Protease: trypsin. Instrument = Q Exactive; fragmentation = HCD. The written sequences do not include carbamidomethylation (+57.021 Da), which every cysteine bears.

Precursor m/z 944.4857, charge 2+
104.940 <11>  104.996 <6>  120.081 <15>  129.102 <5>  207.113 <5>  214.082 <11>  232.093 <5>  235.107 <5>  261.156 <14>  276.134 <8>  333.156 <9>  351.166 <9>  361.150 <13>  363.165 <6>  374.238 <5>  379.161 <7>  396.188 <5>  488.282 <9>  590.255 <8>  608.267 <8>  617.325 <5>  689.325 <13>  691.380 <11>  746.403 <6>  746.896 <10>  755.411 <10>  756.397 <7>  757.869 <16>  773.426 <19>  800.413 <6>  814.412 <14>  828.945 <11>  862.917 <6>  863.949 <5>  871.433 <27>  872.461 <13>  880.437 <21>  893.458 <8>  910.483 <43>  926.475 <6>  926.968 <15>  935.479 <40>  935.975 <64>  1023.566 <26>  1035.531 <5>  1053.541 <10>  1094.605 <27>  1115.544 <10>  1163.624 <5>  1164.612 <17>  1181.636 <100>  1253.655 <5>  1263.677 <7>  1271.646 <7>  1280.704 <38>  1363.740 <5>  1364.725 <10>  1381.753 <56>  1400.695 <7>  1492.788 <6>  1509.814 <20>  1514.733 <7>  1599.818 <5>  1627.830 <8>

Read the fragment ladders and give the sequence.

The precursor sits at m/z 944.4857 with charge 2+, so the neutral mass is 1886.957 Da.

y ladder as read from the C-terminus, with water plus a proton (19.018) as the base:
y2 261.156: +242.138 = a gap that fits E + L/I, or K + N (order open)
y3 374.238: +113.082 = L/I
y4 488.282: +114.044 = N
y5 617.325: +129.043 = E
y6 773.426: +156.101 = R
y7 910.483: +137.057 = H
y8 1023.566: +113.083 = L/I
y9 1094.605: +71.039 = A
y10 1181.636: +87.031 = S
y11 1280.704: +99.068 = V
y12 1381.753: +101.049 = T
y13 1509.814: +128.061 = Q
What is left from the last y ion to MH+: 378.15 = unidentified residues

b series read N-terminus first; origin at a proton (1.007):
b(n) 232.093: +231.086 = a gap that fits A + C(+57.02) (order open)
b(n) 379.161: +147.068 = F
b(n) 608.267: +229.106 = a gap that fits Q + T (order open)
b(n) 1115.544: +507.277 = unidentified residues
b(n) 1271.646: +156.102 = R
b(n) 1400.695: +129.049 = E
b(n) 1514.733: +114.038 = N
b(n) 1627.830: +113.097 = L/I
Subtracting water and the last b ion from MH+: 242.12 = a gap that fits E + L/I, or K + N (order open)

Reading, N- to C-terminus: <231.086>FQTVSALHRENL<242.138> (unresolved stretches are given as masses). L = Leu or Ile.

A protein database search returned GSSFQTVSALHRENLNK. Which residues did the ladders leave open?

231.086 Da is GSS, whose residues add up to 231.086.
242.138 Da is NK, whose residues add up to 242.138.
The whole peptide comes to 1886.960 Da, against 1886.957 measured.

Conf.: near certain
Fragment annotation: 1181.636: y10+, 935.975: precursor-NH3++, 1381.753: y12+, 910.483: y7+, 935.479: precursor-H2O++, 1280.704: y11+, 871.433: b16++, 1094.605: y9+, 1023.566: y8+, 1509.814: y13+, 773.426: y6+, 1164.612: y10-NH3+, 757.869: b14++, 120.081: Imm-F, 261.156: y2+, 814.412: b15++, 689.325: b7-H2O+, 872.461: y15++, 361.150: b4-H2O+, 828.945: y14++, 214.082: b3-H2O+, 691.380: y12++, 746.896: y13-NH3++, 1115.544: b11+, 1364.725: y12-NH3+, 755.411: y13++, 351.166: a4+, 488.282: y4+, 893.458: y7-NH3+, 276.134: int FQ, 590.255: b6-H2O+, 608.267: b6+, 1627.830: b15+, 1271.646: b12+, 1263.677: y11-NH3+, 1514.733: b14+, 756.397: y6-NH3+, 379.161: b4+, 1400.695: b13+, 862.917: b16-NH3++, 1492.788: y13-NH3+, 363.165: int SFQ, 746.403: y13-H2O++, 617.325: y5+, 1163.624: y10-H2O+, 374.238: y3+, 129.102: y1-H2O+, 235.107: int SF, 1599.818: a15+, 207.113: int SF-CO, 1363.740: y12-H2O+, 863.949: y15-NH3++, 232.093: b3+